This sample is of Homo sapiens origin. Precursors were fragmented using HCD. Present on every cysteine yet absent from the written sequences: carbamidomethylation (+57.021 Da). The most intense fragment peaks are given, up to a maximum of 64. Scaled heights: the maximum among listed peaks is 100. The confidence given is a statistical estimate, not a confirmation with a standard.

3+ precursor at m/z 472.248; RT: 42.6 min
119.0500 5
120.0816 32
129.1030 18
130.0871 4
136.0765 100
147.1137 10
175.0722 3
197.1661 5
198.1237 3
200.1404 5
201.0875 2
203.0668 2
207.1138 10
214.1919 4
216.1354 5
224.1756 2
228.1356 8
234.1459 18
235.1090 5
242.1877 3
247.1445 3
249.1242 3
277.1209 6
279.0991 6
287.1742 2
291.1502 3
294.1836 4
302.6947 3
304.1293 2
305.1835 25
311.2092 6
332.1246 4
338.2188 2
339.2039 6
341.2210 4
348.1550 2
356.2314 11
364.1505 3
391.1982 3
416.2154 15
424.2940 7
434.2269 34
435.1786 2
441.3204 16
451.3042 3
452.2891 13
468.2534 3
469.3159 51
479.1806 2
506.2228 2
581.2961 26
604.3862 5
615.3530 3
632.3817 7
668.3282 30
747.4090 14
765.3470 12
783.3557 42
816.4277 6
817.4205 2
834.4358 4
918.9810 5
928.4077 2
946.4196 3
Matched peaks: 120.0816 (immonium F); 129.1030 (y1-H2O+); 130.0871 (y1-NH3+); 136.0765 (immonium Y); 147.1137 (y1+); 175.0722 (internal DS-CO); 200.1404 (internal IN-CO); 201.0875 (internal EA); 203.0668 (internal DS); 207.1138 (internal SF-CO); 214.1919 (a2+); 216.1354 (y2-H2O+); 224.1756 (b2-H2O+); 228.1356 (internal IN); 234.1459 (y2+); 235.1090 (internal SF); 242.1877 (b2+); 249.1242 (internal FE-CO); 277.1209 (internal FE); 279.0991 (internal YD); 287.1742 (y3-H2O+); 291.1502 (y5++); 305.1835 (y3+); 338.2188 (b3-H2O+); 339.2039 (b3-NH3+); 341.2210 (internal INL); 348.1550 (internal FEA); 356.2314 (b3+); 364.1505 (internal SFE); 391.1982 (internal NLY); 416.2154 (y4-H2O+); 434.2269 (y4+); 441.3204 (a4+); 451.3042 (b4-H2O+); 452.2891 (b4-NH3+); 469.3159 (b4+); 479.1806 (internal DSFE); 581.2961 (y5+); 604.3862 (a5+); 615.3530 (b5-NH3+); 632.3817 (b5+); 668.3282 (y6+); 747.4090 (b6+); 765.3470 (y7-H2O+); 783.3557 (y7+); 816.4277 (b7-H2O+); 817.4205 (b7-NH3+); 834.4358 (b7+); 928.4077 (y8-H2O+); 946.4196 (y8+)
Proposed sequence: KINLYDSFEASK - 99%
Formula: C64H99N15O21 | Share of listed intensity explained: 92% | Protein match: Glutamate receptor ionotropic, kainate 2 (GRIK2, Q13002) | Residues: 82-93 | Taxon: Homo sapiens | Observed mass: 1413.722 Da | Residues the ladder does not order: K1-I2